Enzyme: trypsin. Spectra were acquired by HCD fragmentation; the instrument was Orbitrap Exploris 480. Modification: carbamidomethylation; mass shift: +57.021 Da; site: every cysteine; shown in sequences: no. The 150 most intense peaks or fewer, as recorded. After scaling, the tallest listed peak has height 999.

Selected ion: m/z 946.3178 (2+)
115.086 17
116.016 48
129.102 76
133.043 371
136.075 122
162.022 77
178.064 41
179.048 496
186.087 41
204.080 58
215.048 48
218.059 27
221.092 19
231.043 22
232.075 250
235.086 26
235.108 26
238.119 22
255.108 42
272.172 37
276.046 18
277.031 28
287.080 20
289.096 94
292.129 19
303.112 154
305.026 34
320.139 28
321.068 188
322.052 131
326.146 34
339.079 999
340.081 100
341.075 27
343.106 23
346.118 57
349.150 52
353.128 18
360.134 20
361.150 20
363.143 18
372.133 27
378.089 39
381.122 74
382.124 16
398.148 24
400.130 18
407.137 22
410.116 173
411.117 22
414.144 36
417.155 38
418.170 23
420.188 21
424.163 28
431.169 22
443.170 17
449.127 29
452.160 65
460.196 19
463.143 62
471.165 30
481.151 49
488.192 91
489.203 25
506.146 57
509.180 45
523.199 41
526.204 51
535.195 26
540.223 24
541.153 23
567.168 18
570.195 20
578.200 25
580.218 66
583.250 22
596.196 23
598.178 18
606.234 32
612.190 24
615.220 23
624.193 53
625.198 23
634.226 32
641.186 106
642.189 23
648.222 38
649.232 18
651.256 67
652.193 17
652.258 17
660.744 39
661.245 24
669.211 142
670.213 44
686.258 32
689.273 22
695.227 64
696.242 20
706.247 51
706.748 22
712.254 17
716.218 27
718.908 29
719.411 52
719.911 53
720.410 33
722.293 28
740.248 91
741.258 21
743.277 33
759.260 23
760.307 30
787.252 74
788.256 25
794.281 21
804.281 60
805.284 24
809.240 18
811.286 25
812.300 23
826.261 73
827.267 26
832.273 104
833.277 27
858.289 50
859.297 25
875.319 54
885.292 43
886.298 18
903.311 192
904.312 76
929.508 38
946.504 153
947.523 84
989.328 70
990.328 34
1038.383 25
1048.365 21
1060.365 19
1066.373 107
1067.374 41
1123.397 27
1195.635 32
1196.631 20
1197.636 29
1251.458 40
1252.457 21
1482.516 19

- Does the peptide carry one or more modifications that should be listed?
  No modifications to list.

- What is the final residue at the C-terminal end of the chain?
  Cysteine (C).

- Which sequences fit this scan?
  * YGCCGAYAYGQCAACC (0.99)

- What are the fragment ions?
  imm(C(cam)) 133.043
imm(Y) 136.075
y1 179.048
internal GQ 186.087
internal CA-CO 204.080
internal GC 218.059
b2 221.092
internal CA 232.075
internal AY 235.108
internal QC 289.096
internal GAY 292.129
internal CAA 303.112
y2-H2O 321.068
y2 339.079
y2+i 340.081
internal GQC 346.118
internal YGQ 349.150
a3 353.128
internal QCA 360.134
internal GCC 378.089
b3 381.122
b3+i 382.124
y3 410.116
y3+i 411.117
internal GQCA 417.155
internal AYGQ 420.188
internal QCAA 431.169
internal CCGA 449.127
internal CGAY 452.160
y4-H2O 463.143
y4 481.151
internal YGQC 509.180
b4 541.153
b5 598.178
y5 641.186
y5+i 642.189
b6 669.211
b6+i 670.213
a7 804.281
a7+i 805.284
y7-NH3 809.240
y7 826.261
y7+i 827.267
b7 832.273
b7+i 833.277
a8 875.319
b8-H2O 885.292
b8-H2O+i 886.298
b8 903.311
b8+i 904.312
y8 989.328
y8+i 990.328
a9 1038.383
b9-H2O 1048.365
y9 1060.365
b9 1066.373
b9+i 1067.374
b10 1123.397
b11 1251.458
b11+i 1252.457
b13 1482.516

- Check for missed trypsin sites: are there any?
  Missed cleavages: none.

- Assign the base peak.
  The ion y2 gives the peak at m/z 339.079; it corresponds to the last 2 residues (CC), charge 1+.

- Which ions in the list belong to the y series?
  y1, y2, y3, y4, y5, y7, y8 and y9.

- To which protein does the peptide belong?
  Uncharacterized protein (HID58_063336, A0ABQ8A3Z2, Brassica napus), residues 59 to 74 (shared; other genes: 3).